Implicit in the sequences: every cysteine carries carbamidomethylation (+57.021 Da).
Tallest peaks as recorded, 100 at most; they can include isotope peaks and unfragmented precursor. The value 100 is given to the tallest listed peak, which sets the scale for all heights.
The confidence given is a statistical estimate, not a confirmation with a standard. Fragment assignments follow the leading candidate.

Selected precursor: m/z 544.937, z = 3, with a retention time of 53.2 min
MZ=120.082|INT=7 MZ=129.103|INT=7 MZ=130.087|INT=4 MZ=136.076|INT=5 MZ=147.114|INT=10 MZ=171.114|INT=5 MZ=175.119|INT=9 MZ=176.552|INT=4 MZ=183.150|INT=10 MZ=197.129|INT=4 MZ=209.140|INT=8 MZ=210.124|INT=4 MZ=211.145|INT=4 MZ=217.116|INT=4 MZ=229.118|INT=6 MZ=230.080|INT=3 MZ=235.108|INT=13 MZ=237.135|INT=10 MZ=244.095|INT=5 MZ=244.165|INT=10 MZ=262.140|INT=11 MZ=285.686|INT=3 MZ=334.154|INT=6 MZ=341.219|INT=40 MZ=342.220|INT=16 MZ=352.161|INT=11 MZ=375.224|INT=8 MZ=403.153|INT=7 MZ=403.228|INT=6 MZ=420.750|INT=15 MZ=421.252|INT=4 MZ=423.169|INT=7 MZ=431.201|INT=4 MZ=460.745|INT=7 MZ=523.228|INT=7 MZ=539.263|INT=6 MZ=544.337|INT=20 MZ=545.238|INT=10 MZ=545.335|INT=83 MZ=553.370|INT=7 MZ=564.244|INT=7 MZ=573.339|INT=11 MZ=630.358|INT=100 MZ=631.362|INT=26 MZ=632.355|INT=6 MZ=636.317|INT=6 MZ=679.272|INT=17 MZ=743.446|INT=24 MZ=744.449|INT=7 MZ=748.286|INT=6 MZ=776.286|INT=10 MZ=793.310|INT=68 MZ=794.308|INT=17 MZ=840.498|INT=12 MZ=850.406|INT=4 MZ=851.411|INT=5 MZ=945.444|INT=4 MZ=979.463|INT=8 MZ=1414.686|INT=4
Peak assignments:
630.36: y(6)
793.31: b(7)
631.36: y(6) isotope
743.45: y(7)
794.31: b(7) isotope
679.27: b(6)
420.75: y(8)^2
840.50: y(8)
573.34: y(5)
352.16: b(3)
237.14: b(2)
183.15: internal-PL-CO
776.29: b(7)-NH3
175.12: y(1)
209.14: a(2)
744.45: y(7) isotope
564.24: b(5)
334.15: b(3)-H2O
539.26: precursor-NH3^3
229.12: internal-VE
403.23: y(3)
171.11: internal-LG
421.25: y(8)^2 isotope
211.15: internal-PL
431.20: b(4)-H2O
230.08: internal-DN
Possible sequences: {"HVDPDDNPLGGLVER": "99%"}
PTMs: none
Elemental formula: C69H109N21O25
Monoisotopic mass: 1631.7903 Da
Matched intensity: 54%
Bonds covered: 10 of 14
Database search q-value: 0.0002
Organism: Aspergillus oryzae
Order not fixed by the main ion series: H1-V2, P4-D5, G11-L12, V13-E14
Likely also present: DGNVHIVDQVLVPPK [z=3] - y(1) 147.11, y(2) 244.17, y(3) 341.22, b(5) 523.23, y(5) 553.37, b(8) 850.41

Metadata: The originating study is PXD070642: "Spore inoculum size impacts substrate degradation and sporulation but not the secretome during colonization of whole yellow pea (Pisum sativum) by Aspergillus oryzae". Species in the dataset: Lathyrus oleraceus and Aspergillus oryzae RIB40. Recorded for this sample: material: aqueous extract of colonized pea; time: 7 days; medium: whole yellow pea (solid-state fermentation). The proteins had been digested by trypsin. The mass spectrometer used for acquisition was Orbitrap Exploris 480.